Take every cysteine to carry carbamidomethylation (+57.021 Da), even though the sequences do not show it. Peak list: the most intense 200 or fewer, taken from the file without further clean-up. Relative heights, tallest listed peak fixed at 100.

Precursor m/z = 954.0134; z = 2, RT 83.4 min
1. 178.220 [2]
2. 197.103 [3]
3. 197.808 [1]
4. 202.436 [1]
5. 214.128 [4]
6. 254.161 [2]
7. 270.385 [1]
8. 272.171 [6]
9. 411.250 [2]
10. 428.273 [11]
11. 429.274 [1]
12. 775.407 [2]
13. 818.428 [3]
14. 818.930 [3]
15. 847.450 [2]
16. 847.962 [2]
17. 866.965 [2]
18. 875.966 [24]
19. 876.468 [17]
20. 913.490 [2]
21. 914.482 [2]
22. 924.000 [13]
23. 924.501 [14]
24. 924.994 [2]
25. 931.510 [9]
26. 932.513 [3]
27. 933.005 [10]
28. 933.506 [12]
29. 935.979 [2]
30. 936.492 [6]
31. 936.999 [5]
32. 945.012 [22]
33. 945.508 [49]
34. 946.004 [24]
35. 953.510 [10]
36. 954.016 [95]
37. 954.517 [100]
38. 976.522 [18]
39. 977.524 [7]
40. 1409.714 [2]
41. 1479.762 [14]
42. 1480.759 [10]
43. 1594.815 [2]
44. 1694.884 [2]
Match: GRPGLPSPVDFLAGDRPR (prob. 90%)
Precursor error: -2.7 ppm; Explained intensity: 76%; Bond coverage: 5 of 17; From protein: Receptor for retinol uptake STRA6 (STRA6, Q9BX79); Taxon: Homo sapiens; Residues whose order the peaks leave open: G1-R2, P3-D10, F11-D15
Assignments: 197.103 b2-NH3, 214.128 b2, 254.161 y2-H2O, 272.171 y2, 411.250 y3-NH3, 428.273 y3, 429.274 y3 M+1, 818.428 b16++, 818.930 b16++ M+1, 847.450 y16++, 866.965 b17++, 913.490 y8-H2O, 914.482 y8-NH3, 931.510 y8, 932.513 y8 M+1, 945.012 prec-H2O++, 945.508 prec-NH3++, 946.004 prec-NH3++ M+1, 954.016 prec++, 954.517 prec++ M+1, 976.522 b10, 977.524 b10 M+1, 1409.714 y13-NH3, 1479.762 b15, 1480.759 b15 M+1

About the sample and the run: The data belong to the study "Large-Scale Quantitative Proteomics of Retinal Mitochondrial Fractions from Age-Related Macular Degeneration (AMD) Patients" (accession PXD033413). Source species: Homo sapiens. Sample details: material: retinal pigment epithelium, organelle-enriched fraction; clinical group: early AMD (Minnesota Grading System stage 2). The peptides come from proteins digested with trypsin. Spectra from Orbitrap Fusion Lumos.